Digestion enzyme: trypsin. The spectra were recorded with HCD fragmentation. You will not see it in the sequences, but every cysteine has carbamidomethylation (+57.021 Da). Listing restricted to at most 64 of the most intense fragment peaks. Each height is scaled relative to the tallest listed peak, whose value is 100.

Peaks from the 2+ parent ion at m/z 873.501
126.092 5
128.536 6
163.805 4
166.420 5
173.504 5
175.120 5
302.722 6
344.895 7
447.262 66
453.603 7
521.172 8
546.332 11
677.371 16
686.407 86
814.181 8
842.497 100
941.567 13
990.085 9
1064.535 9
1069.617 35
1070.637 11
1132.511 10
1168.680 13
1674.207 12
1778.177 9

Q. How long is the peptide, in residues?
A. Residues: 15.

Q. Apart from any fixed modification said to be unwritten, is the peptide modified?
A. Reportable modification: yes; acetylation on the N-terminus.

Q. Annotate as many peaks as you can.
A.
175.12	y(1)
447.26	b(3)
677.37	b(5)
686.41	y(6)
842.50	y(8)
941.57	y(9)
1069.62	y(10)
1168.68	y(11)

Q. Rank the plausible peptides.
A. (ac)-YLKMVQVGVPVMAIR
Estimated probability: 99%
Not ruled out: none found

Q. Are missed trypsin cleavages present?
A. n = 1; after K3.